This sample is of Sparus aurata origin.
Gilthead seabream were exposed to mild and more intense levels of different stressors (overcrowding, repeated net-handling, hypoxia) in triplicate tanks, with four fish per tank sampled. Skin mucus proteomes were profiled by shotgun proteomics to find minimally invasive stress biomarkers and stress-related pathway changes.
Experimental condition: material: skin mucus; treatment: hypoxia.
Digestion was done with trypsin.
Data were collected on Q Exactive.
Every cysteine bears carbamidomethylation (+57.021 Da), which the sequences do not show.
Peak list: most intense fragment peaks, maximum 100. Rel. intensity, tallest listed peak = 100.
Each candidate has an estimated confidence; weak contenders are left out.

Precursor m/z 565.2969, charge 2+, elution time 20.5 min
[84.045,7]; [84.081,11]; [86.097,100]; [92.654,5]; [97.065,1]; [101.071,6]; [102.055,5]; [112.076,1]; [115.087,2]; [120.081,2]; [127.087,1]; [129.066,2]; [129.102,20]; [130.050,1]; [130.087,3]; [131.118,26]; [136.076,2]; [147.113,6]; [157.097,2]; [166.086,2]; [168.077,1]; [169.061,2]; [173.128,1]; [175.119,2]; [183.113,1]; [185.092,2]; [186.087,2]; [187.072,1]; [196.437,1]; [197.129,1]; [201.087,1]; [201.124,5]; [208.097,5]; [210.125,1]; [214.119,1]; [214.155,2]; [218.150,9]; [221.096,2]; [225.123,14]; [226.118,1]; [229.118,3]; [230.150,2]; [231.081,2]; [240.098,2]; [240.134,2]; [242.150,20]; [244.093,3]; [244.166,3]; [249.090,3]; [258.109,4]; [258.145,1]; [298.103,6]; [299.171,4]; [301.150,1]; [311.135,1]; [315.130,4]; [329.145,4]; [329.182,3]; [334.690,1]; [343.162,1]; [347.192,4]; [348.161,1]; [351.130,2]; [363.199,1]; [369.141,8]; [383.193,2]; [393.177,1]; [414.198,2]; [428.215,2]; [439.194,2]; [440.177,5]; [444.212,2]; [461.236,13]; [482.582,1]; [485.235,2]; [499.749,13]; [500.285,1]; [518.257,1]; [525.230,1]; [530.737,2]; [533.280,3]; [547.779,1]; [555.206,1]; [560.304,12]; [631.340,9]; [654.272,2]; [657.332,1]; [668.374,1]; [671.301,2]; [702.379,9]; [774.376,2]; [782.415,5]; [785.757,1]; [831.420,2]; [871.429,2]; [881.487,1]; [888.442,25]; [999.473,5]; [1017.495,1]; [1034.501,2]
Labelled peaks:
m/z 86.097: L/I immonium
m/z 888.442: y9
m/z 242.150: b2
m/z 129.102: y1-H2O
m/z 225.123: b2-NH3
m/z 461.236: y4
m/z 499.749: y10-H2O(2+)
m/z 560.304: y5
m/z 84.081: K-NH3 immonium
m/z 702.379: y7
m/z 218.150: y2
m/z 631.340: y6
m/z 84.045: E-H2O immonium
m/z 147.113: y1
m/z 101.071: Q immonium
m/z 102.055: E immonium
m/z 201.124: y2-NH3
m/z 999.473: y10-NH3
m/z 258.109: int. GEA
m/z 299.171: b3
m/z 315.130: int. QGE
m/z 347.192: y3
m/z 329.145: int. GEAA
m/z 329.182: y3-H2O
m/z 244.093: int. NE
m/z 130.087: y1-NH3
m/z 186.087: int. QG
m/z 214.155: a2
m/z 831.420: y8
m/z 169.061: int. GE-H2O
m/z 444.212: y4-NH3
m/z 240.098: int. GEA-H2O
m/z 414.198: int. AVNE
m/z 428.215: b4
m/z 343.162: int. VNE
m/z 187.072: int. GE
m/z 201.087: int. EA
m/z 214.119: int. VN
Best hit: IQGEAAVNEAK (99%)
Mods: none
Monoisotopic mass: 1128.5775 Da
Mass error: +1.5 ppm
Share of listed intensity explained: 69%
Taxon: Sparus aurata